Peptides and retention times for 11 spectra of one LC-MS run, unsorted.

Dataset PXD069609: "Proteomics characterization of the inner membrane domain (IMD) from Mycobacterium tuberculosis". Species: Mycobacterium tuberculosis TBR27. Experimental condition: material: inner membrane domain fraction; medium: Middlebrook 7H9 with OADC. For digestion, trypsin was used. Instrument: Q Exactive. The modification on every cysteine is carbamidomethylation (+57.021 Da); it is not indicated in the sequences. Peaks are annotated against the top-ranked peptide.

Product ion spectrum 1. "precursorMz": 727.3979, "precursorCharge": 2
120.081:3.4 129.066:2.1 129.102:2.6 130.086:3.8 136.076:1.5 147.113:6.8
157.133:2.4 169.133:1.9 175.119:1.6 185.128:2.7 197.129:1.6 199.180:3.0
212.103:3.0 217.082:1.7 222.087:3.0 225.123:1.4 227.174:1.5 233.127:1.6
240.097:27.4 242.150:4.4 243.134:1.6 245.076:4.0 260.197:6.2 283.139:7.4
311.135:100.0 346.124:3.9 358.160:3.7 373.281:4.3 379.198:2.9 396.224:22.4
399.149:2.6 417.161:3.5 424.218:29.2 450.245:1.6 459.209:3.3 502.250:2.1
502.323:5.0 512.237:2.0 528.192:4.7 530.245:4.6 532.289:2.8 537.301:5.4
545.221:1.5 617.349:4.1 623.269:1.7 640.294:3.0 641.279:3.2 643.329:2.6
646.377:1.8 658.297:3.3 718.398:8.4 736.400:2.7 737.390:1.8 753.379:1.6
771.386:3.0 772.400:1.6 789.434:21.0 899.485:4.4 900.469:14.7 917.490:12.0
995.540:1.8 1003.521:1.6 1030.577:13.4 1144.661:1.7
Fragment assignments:
129.102	y1-H2O+
130.086	y1-NH3+
147.113	y1+
157.133	internal AL-CO
185.128	internal AL
199.180	internal LL-CO
212.103	a2+
217.082	internal TD
222.087	b2-H2O+
225.123	internal EL-H2O
227.174	internal LL
240.097	b2+
242.150	internal LQ
243.134	internal EL
245.076	internal DE
260.197	y2+
283.139	a3+
311.135	b3+
346.124	internal TDE
358.160	internal DEL
373.281	y3+
396.224	a4+
417.161	internal ATDE
424.218	b4+
450.245	y8-H2O++
459.209	internal TDEL
502.323	y4+
537.301	b5+
617.349	y5+
718.398	y6+
736.400	b7+
772.400	y7-NH3+
789.434	y7+
899.485	y8-H2O+
900.469	y8-NH3+
917.490	y8+
1030.577	y9+
Putative IDs:
* [Gln->pyro-Glu]-QQALLQATDELIK (99%)
RT (min): 78.0

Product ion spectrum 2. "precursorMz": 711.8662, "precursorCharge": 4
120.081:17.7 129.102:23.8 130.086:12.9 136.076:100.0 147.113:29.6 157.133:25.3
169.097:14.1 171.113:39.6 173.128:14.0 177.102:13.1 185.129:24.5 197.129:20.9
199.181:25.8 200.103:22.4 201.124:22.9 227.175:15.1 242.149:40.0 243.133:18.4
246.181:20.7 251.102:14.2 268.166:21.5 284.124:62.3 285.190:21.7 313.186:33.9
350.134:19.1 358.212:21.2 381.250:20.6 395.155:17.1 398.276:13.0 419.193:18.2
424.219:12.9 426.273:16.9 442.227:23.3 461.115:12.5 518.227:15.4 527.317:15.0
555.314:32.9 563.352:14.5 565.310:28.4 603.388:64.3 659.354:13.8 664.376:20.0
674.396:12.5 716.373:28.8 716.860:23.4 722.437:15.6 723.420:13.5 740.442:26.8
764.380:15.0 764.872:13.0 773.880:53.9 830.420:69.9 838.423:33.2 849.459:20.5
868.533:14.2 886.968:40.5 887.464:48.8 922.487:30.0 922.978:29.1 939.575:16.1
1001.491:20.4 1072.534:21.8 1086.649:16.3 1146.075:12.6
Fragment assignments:
120.081	F immonium
129.102	y1-H2O+
130.086	y1-NH3+
136.076	Y immonium
147.113	y1+
157.133	internal AL-CO
169.097	internal PA
171.113	b2+
185.129	internal AL
199.181	internal LL-CO
200.103	internal GAA
227.175	internal LL
242.149	b3+
243.133	internal LE
246.181	y2+
284.124	internal PAD
285.190	a4+
313.186	b4+
350.134	internal ADY
358.212	internal PFL
398.276	a5+
426.273	b5+
461.115	internal DDDD
518.227	internal PADYA
527.317	a6+
555.314	b6+
603.388	y5+
716.373	y12++
740.442	y6+
764.872	y13-H2O++
773.880	y13++
830.420	y14++
838.423	b9+
868.533	y7+
886.968	y15++
887.464	y15++ iso1
922.487	y16++
922.978	y16++ iso1
939.575	y8+
1001.491	b10+
1072.534	b11+
1086.649	y9+
Putative IDs:
* LGAALEPADYALLDDDDFAKHPFLVK (99%)
RT (min): 73.1

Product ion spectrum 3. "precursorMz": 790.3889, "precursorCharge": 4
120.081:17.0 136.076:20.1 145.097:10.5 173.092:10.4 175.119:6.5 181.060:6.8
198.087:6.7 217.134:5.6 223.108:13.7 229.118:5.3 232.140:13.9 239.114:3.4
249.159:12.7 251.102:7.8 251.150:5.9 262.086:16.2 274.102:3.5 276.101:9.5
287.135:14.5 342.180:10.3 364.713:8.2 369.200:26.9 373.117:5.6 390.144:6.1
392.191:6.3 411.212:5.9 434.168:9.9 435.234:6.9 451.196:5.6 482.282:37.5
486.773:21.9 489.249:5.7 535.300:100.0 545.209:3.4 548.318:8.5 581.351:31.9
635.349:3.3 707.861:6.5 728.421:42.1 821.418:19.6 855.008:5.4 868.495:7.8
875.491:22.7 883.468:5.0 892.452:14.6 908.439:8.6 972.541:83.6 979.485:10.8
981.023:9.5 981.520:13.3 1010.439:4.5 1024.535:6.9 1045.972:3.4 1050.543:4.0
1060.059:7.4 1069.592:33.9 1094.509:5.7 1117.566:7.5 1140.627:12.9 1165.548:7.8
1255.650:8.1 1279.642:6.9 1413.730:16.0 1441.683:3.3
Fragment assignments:
120.081	F immonium
136.076	Y immonium
145.097	a2+
173.092	b2+
175.119	y1+
223.108	internal SY-CO
229.118	internal LD
232.140	y2+
239.114	internal TH
251.102	internal SY
251.150	internal HI
262.086	internal NM[Oxidation]
274.102	internal DAS
276.101	internal M[Oxidation]Q
287.135	b3+
342.180	internal PPF
364.713	y6++
369.200	y3+
390.144	internal NM[Oxidation]Q
392.191	internal PFF
434.168	b4+
435.234	internal PVTH
482.282	y4+
486.773	y8++
489.249	internal PPFF
535.300	y9++
545.209	b5-NH3+
548.318	internal PVTHI
581.351	y5+
635.349	internal PVTHIS
728.421	y6+
875.491	y7+
972.541	y8+
981.023	y18++
981.520	y18++ iso1
1024.535	y19++
1060.059	y20++
1069.592	y9+
1117.566	y21++
1140.627	y10+
1255.650	y11+
1413.730	y13+
Putative IDs:
* TANM[Oxidation]QSYLDASPVTHISADAPPFFVLHGR (99%)
RT (min): 69.5

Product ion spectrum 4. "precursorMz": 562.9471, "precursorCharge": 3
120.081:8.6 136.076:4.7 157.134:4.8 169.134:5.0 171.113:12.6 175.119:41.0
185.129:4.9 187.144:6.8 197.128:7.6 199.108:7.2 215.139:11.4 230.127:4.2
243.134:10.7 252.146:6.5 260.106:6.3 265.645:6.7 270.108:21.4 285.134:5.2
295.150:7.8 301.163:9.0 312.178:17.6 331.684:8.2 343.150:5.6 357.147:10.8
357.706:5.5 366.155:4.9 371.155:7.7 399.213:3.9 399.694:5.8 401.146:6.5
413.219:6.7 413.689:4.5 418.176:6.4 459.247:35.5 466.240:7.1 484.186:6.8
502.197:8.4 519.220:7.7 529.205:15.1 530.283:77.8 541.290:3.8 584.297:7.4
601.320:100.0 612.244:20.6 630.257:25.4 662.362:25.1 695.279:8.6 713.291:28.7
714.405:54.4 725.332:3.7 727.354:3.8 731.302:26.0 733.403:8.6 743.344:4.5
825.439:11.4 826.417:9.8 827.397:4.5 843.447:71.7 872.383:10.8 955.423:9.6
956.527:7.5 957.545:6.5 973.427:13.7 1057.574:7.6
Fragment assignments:
120.081	F immonium
157.134	internal LA-CO
171.113	a2+
175.119	y1+
185.129	internal LA
187.144	internal TI-CO
197.128	internal TI-H2O
199.108	b2+
215.139	internal TI
230.127	y3++
243.134	internal IE
260.106	internal MQ
265.645	y4++
270.108	internal PGD
285.134	internal FH
295.150	y2-NH3+
301.163	y5++
312.178	y2+
357.706	y6++
371.155	b4+
401.146	internal PGDM
413.219	y7-H2O++
459.247	y3+
484.186	b5-H2O+
502.197	b5+
529.205	internal PGDMQ
530.283	y4+
584.297	y5-NH3+
601.320	y5+
612.244	b6-H2O+
630.257	b6+
713.291	b7-H2O+
714.405	y6+
731.302	b7+
825.439	y7-H2O+
826.417	y7-NH3+
843.447	y7+
955.423	b9-H2O+
956.527	y8+
957.545	y8+ iso1
973.427	b9+
1057.574	y9+
Putative IDs:
* TPGDMQTIELAAFHR (98%)
RT (min): 57.4

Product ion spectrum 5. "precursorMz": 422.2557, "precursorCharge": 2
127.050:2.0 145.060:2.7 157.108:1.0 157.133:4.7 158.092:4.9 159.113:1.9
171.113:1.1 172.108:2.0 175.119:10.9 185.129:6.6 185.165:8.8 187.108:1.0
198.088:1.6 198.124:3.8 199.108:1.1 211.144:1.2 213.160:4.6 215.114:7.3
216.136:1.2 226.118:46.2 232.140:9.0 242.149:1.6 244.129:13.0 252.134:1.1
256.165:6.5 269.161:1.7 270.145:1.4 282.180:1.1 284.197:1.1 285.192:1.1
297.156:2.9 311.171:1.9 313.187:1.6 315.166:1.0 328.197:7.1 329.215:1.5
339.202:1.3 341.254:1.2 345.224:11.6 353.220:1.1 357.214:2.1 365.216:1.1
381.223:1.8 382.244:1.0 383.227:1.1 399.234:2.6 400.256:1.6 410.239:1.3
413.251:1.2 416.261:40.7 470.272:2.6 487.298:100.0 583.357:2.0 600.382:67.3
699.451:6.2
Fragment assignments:
127.050	b2-H2O+
145.060	b2+
157.108	y1-H2O+
157.133	internal LA-CO
158.092	y1-NH3+
159.113	internal SV-CO
171.113	internal LG
175.119	y1+
185.129	internal LA
185.165	internal VL-CO
187.108	internal SV
213.160	internal VL
215.114	y2-NH3+
216.136	a3+
226.118	b3-H2O+
232.140	y2+
242.149	internal ALG
244.129	b3+
256.165	internal LAA
284.197	internal VLA
313.187	internal AALG
328.197	y3-NH3+
329.215	a4+
339.202	b4-H2O+
345.224	y3+
357.214	b4+
399.234	y4-NH3+
410.239	b5-H2O+
413.251	parent-H2O++
416.261	y4+
470.272	y5-NH3+
487.298	y5+
583.357	y6-NH3+
600.382	y6+
699.451	y7+
Putative IDs:
* GSVLAALGR (99%)
RT (min): 48.3

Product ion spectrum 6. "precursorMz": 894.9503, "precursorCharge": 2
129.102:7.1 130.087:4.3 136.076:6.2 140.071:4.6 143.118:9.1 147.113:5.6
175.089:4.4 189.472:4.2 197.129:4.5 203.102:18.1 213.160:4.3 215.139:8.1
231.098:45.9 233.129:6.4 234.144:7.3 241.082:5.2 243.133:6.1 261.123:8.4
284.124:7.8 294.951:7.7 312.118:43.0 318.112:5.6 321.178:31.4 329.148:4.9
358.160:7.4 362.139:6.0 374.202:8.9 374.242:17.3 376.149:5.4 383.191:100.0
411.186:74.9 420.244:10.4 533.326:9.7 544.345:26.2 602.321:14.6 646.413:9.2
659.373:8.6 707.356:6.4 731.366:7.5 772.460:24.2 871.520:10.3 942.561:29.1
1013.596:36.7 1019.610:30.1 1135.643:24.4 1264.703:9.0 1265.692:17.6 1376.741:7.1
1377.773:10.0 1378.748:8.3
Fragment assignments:
129.102	y1-H2O+
130.087	y1-NH3+
147.113	y1+
203.102	a2+
231.098	b2+
318.112	internal MAD
362.139	b3+
374.242	y4+
544.345	y6+
659.373	y7+
772.460	y8+
871.520	y9+
942.561	y10+
1013.596	y11+
Putative IDs:
* TEMADDLAAVLDGLGVAK (90%)
RT (min): 87.5

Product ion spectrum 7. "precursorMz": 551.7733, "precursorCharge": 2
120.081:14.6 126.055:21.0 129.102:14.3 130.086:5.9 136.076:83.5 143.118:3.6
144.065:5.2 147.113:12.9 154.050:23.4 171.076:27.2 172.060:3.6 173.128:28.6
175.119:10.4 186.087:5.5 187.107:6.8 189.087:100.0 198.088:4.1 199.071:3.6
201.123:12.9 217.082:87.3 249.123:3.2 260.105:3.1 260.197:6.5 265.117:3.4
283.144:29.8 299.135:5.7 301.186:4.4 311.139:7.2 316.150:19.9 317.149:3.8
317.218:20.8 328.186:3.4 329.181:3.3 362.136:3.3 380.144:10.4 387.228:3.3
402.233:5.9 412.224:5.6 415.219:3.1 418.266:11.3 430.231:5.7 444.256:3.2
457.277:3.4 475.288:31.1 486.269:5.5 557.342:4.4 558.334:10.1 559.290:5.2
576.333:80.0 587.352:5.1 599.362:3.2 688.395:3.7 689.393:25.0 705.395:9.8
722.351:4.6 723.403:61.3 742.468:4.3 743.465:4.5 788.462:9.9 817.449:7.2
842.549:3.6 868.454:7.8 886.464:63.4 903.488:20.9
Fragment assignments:
120.081	F immonium
129.102	y1-H2O+
130.086	y1-NH3+
136.076	Y immonium
147.113	y1+
189.087	a2+
199.071	b2-H2O+
217.082	b2+
249.123	internal FT
260.197	y2+
283.144	internal YF-CO
311.139	internal YF
317.149	internal TGTG
317.218	y3+
329.181	internal GTGL
362.136	b3-H2O+
380.144	b3+
418.266	y4+
457.277	y5-H2O+
475.288	y5+
576.333	y6+
705.395	y7-H2O+
723.403	y7+
868.454	y8-H2O+
886.464	y8+
Putative IDs:
* SEYFTGTGLK (99%)
RT (min): 42.8

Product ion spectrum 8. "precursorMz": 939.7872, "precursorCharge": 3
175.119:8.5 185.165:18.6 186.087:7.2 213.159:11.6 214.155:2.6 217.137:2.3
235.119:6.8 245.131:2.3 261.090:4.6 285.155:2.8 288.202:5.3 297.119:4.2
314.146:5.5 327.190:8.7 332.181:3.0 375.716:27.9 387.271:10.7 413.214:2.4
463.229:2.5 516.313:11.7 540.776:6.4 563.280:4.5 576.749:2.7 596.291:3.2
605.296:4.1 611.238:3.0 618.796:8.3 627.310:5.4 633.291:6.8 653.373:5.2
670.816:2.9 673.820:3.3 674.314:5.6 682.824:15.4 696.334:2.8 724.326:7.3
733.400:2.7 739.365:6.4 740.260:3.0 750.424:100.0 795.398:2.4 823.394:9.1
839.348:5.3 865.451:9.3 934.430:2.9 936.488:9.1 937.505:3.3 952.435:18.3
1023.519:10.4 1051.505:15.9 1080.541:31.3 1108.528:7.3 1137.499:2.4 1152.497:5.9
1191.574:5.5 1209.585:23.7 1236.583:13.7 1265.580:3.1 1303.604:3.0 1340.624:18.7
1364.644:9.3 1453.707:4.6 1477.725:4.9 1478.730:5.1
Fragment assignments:
175.119	y1+
185.165	a2+
186.087	internal GQ
213.159	b2+
217.137	internal LM-CO
235.119	internal PH
245.131	internal LM
261.090	internal ME
285.155	internal VGQ
288.202	y2+
314.146	internal GQQ
327.190	y5++
375.716	y6++
387.271	y3+
413.214	internal VGQQ
463.229	internal PHEV
516.313	y4+
540.776	y10++
596.291	y11-H2O++
605.296	y11++
618.796	b12++
653.373	y5+
670.816	y12++
673.820	b13-H2O++
674.314	b13-NH3++
682.824	b13++
696.334	a7+
724.326	b7+
733.400	y6-NH3+
739.365	b14++
750.424	y6+
795.398	a8+
823.394	b8+
865.451	y7+
934.430	b9-H2O+
936.488	y8+
937.505	y8+ iso1
952.435	b9+
1023.519	y9+
1051.505	b10+
1080.541	y10+
1108.528	b11+
1191.574	y11-H2O+
1209.585	y11+
1236.583	b12+
1265.580	b24++
1340.624	y12+
1364.644	b13+
1453.707	y13+
1477.725	b14+
1478.730	b14+ iso1
Putative IDs:
* VLSDGDHVEVGQQLMEGSADPHEVLR (99%)
RT (min): 52.6

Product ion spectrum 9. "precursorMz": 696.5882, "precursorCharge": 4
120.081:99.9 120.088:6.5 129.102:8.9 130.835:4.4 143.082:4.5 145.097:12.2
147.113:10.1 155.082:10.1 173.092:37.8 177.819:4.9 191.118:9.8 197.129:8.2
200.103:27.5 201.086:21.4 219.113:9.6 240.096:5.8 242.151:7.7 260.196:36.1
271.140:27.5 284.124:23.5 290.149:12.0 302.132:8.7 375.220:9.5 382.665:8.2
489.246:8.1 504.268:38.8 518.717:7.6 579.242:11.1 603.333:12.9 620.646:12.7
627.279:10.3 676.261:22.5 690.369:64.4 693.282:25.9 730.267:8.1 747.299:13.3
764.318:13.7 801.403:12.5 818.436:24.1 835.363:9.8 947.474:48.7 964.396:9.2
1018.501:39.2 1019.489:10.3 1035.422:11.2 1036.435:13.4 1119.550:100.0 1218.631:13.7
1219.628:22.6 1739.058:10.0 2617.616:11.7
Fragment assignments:
120.081	F immonium
129.102	y1-H2O+
143.082	internal AA
145.097	a2+
147.113	y1+
155.082	b2-H2O+
173.092	b2+
191.118	internal AF-CO
200.103	internal AQ
201.086	internal AE
219.113	internal AF
242.151	internal QL
260.196	y2+
271.140	internal AAQ
284.124	b3-H2O+
290.149	internal AFA
302.132	b3+
375.220	y3+
504.268	y4+
579.242	b5+
603.333	y5+
676.261	b6-NH3+
690.369	y6+
693.282	b6+
747.299	b7-NH3+
764.318	b7+
801.403	y15++
818.436	y7+
835.363	b8+
947.474	y8+
964.396	b9+
1018.501	y9+
1019.489	y9+ iso1
1035.422	b10+
1036.435	b10+ iso1
1119.550	y10+
1218.631	y11+
Putative IDs:
* ATEYNNAAEAFAAQLVTAEQSVEDLK (99%)
RT (min): 91.8

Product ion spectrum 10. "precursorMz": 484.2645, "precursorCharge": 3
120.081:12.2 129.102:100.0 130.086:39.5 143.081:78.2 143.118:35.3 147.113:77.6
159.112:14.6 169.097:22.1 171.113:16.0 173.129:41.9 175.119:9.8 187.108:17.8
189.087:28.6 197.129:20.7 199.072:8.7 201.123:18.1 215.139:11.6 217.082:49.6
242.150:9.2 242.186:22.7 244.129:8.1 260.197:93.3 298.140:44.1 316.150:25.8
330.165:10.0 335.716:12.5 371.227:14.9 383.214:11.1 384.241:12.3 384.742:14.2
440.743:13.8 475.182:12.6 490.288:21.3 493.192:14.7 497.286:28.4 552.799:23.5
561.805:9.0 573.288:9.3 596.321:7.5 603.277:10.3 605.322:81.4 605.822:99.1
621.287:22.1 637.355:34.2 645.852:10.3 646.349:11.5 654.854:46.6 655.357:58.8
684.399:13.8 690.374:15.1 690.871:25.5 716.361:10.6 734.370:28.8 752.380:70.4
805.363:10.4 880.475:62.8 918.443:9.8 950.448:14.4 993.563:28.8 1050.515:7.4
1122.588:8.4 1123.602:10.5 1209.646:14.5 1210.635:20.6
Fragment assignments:
120.081	F immonium
129.102	y1-H2O+
130.086	y1-NH3+
143.081	b2+
143.118	internal AV-CO
147.113	y1+
159.112	internal VS-CO
169.097	internal VS-H2O
171.113	internal AV
187.108	internal VS
189.087	internal SE-CO
199.072	internal SE-H2O
217.082	internal SE
242.150	b3+
242.186	y2-H2O+
244.129	internal KD
260.197	y2+
298.140	internal VSE-H2O
316.150	internal VSE
330.165	internal SEI
371.227	y3-H2O+
440.743	y7++
490.288	y4+
493.192	internal DFTE
497.286	y8++
552.799	y9-H2O++
561.805	y9++
605.322	y10++
605.822	y10++ iso1
637.355	y5+
645.852	y11-H2O++
646.349	y11-NH3++
654.854	y11++
655.357	y11++ iso1
690.374	y12++
734.370	y6-H2O+
752.380	y6+
880.475	y7+
993.563	y8+
1209.646	y10+
1210.635	y10+ iso1
Putative IDs:
* AAVSEIKDFTEIK (99%)
RT (min): 50.3

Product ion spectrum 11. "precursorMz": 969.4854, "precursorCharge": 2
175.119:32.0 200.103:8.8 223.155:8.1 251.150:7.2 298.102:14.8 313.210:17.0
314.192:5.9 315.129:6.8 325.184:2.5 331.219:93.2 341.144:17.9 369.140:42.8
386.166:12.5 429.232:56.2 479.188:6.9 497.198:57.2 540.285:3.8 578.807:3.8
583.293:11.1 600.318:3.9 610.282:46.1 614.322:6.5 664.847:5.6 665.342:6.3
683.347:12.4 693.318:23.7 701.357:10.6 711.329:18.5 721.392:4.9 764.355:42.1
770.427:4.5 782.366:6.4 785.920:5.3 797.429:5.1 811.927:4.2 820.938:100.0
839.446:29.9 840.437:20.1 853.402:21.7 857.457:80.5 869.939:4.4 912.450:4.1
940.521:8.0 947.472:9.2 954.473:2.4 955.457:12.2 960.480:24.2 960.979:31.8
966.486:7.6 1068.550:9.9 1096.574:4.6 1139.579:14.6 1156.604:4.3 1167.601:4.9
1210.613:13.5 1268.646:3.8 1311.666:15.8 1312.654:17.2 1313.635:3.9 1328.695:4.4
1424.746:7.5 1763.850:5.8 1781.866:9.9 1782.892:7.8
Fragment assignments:
175.119	y1+
200.103	internal AQ
298.102	b3+
313.210	y2-H2O+
314.192	y2-NH3+
315.129	internal DAQ
325.184	internal GLGP
331.219	y2+
341.144	a4+
369.140	b4+
386.166	internal ADAQ
479.188	b5-H2O+
497.198	b5+
578.807	y11++
583.293	y5-NH3+
600.318	y5+
610.282	b6+
614.322	y12++
664.847	y13++
665.342	y13++ iso1
693.318	b7-H2O+
711.329	b7+
721.392	y14++
764.355	b8-H2O+
770.427	y7+
782.366	b8+
811.927	y16-H2O++
820.938	y16++
839.446	y8-H2O+
840.437	y8-NH3+
853.402	b9+
857.457	y8+
869.939	y17-NH3++
954.473	y9-H2O+
955.457	y9-NH3+
960.480	parent-H2O++
960.979	parent-NH3++
966.486	b10+
1068.550	y10-NH3+
1139.579	y11-NH3+
1156.604	y11+
1210.613	y12-NH3+
1311.666	y13-NH3+
1312.654	y13-NH3+ iso1
1313.635	y13-NH3+ iso2
1328.695	y13+
1424.746	y14-NH3+
1763.850	b18+
Putative IDs:
* [Gln->pyro-Glu]-QADAQLTAALDSGLGPDRR (99%)
RT (min): 62.0